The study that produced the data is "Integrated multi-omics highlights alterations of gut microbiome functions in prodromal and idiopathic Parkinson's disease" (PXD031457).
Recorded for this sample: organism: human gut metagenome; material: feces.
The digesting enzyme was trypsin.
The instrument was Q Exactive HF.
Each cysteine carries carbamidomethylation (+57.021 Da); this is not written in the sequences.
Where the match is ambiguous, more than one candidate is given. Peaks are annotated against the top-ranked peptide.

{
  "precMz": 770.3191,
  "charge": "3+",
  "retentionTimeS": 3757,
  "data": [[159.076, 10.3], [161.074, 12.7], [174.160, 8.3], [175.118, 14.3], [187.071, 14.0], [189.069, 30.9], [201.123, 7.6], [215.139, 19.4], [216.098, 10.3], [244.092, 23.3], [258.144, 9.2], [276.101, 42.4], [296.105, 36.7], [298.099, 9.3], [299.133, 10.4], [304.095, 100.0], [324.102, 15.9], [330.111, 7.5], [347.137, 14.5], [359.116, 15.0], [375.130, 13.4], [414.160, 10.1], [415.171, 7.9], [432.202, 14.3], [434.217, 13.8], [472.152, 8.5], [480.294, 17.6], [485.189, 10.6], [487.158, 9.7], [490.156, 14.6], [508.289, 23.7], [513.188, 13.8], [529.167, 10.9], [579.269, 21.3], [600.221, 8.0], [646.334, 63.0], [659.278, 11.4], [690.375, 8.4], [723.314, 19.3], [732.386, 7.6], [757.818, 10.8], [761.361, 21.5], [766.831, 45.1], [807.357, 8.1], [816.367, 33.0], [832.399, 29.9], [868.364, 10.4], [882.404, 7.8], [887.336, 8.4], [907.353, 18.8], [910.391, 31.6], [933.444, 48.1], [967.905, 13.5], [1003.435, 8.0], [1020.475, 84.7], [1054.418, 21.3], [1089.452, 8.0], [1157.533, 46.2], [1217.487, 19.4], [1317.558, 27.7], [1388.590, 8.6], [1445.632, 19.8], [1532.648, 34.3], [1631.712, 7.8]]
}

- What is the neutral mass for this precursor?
  In daltons, 2307.935, from (m/z − 1.00728) × 3.

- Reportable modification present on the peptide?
  No, there is none to report.

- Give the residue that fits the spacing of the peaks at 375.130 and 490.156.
  Gap 115.026: aspartate (D), residue mass 115.027.

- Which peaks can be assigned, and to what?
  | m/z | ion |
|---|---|
| 276.101 | y2 +PC |
| 432.202 | y3 +R |
| 646.334 | y5 +TL |
| 761.361 | y6 +D |
| 832.399 | y7 +A |
| 933.444 | y8 +T |
| 1020.475 | y9 +S |
| 1157.533 | y10 +H |
| 579.269 | y10^2+ |
| 1317.558 | y11 +C |
| 659.278 | y11^2+ |
| 1388.590 | y12 +A |
| 1445.632 | y13 +G |
| 723.314 | y13^2+ |
| 1532.648 | y14 +S |
| 766.831 | y14^2+ |
| 1631.712 | y15 +V |
| 816.367 | y15^2+ |
| 910.391 | y17^2+ +GM |
| 967.905 | y18^2+ +D |
| 1003.435 | y19^2+ +A |
| 1089.452 | y21^2+ +GD |
| 189.069 | b2 +MG |
| 304.095 | b3 +D |
| 375.130 | b4 +A |
| 490.156 | b5 +D |
| 415.171 | y3-NH3 |
| 757.818 | y14-H2O^2+ |
| 807.357 | y15-H2O^2+ |
| 472.152 | b5-H2O |
| 529.167 | b6-H2O |
| 161.074 | a2 |
| 347.137 | a4 |
| 159.076 | int(DA-CO) |
| 187.071 | int(DA) |
| 215.139 | int(TL) |
| 216.098 | int(SGA) |
| 244.092 | int(GDA) |
| 298.099 | int(CH) |
| 359.116 | int(GDAD) |

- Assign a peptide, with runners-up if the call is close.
  MGDADGMVSGACHSTADTLRPC, very strong